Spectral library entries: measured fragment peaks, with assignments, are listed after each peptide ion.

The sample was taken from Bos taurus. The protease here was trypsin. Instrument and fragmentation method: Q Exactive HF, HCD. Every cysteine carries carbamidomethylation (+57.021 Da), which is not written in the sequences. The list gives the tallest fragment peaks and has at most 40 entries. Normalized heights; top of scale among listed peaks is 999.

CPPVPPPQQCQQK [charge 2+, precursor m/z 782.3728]
mz: 110.07 | intensity: 128
mz: 133.04 | intensity: 56 | assignment: a1
mz: 166.99 | intensity: 85
mz: 167.08 | intensity: 97
mz: 168.99 | intensity: 78
mz: 169.13 | intensity: 91
mz: 175.12 | intensity: 81
mz: 200.10 | intensity: 112
mz: 207.00 | intensity: 142
mz: 209.00 | intensity: 390
mz: 227.50 | intensity: 71
mz: 230.09 | intensity: 136 | assignment: a2
mz: 239.12 | intensity: 66
mz: 258.09 | intensity: 87 | assignment: b2
mz: 267.11 | intensity: 55
mz: 294.18 | intensity: 86 | assignment: int PPV
mz: 307.14 | intensity: 78
mz: 338.12 | intensity: 55
mz: 355.14 | intensity: 317 | assignment: b3
mz: 364.23 | intensity: 76
mz: 426.22 | intensity: 197 | assignment: a4
mz: 454.21 | intensity: 245 | assignment: b4
mz: 460.24 | intensity: 200
mz: 507.25 | intensity: 130 | assignment: y8 2+
mz: 555.77 | intensity: 205 | assignment: y9 2+
mz: 600.75 | intensity: 68
mz: 669.77 | intensity: 223
mz: 702.36 | intensity: 104 | assignment: y12 2+
mz: 726.96 | intensity: 304
mz: 754.99 | intensity: 54
mz: 773.86 | intensity: 58 | assignment: precursor-NH3 2+
mz: 916.43 | intensity: 148 | assignment: y7
mz: 982.45 | intensity: 53
mz: 1001.39 | intensity: 68
mz: 1013.48 | intensity: 232 | assignment: y8
mz: 1072.43 | intensity: 111
mz: 1110.53 | intensity: 999 | assignment: y9
mz: 1201.46 | intensity: 120
mz: 1306.66 | intensity: 80 | assignment: y11
mz: 1338.54 | intensity: 55
Confidence: almost certain, 99%